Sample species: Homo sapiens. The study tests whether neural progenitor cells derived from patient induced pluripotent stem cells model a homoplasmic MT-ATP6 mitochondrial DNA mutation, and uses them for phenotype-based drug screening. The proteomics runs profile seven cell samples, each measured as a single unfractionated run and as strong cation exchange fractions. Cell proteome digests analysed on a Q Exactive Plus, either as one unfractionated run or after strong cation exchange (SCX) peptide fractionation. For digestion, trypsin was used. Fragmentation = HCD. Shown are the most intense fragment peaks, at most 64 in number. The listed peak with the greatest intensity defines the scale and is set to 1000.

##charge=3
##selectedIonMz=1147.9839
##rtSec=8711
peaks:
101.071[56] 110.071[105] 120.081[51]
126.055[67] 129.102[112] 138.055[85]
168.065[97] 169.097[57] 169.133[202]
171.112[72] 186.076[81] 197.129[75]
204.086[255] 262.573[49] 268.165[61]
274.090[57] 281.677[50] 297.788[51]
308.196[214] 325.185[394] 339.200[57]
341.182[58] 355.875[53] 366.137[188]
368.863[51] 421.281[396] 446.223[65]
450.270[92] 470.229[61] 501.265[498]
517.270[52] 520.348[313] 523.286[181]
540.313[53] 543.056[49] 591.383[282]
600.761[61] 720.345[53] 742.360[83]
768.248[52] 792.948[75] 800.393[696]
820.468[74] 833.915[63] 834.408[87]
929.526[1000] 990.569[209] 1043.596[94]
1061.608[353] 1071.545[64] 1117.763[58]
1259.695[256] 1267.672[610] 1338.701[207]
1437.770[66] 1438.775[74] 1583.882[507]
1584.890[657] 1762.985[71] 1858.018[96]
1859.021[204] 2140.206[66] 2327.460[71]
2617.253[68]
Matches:
* EPVRAPAVAVAPTPVQPPIIVAPVATVPAMPQEK via the M+1 peak (good)
Modified residues: none; Elemental formula: C158H262N40O43S; Explained intensity: 74%; Bonds covered: 11 of 33; Protein: Ribosome-binding protein 1 (RRBP1, Q9P2E9); Species: Homo sapiens
Peak identities:
Imm-Q 101.07
y1-H2O 129.10
internal AP 169.10
internal PV-CO 169.13
internal AV 171.11
internal PV 197.13
internal PAV 268.17
internal PPI 308.20
internal PVQ 325.19
internal APAV 339.20
internal PPII 421.28
y4 501.27
internal PPIIV 520.35
internal PTPVQ 523.29
internal PPIIVA 591.38
y7 800.39
b8 820.47
y18++ 929.53
b10 990.57
b11-H2O 1043.60
b11 1061.61
y10 1071.55
b13 1259.70
y12 1267.67
y13 1338.70
y14 1437.77
y14 M+1 1438.78
b16 1583.88
b16 M+1 1584.89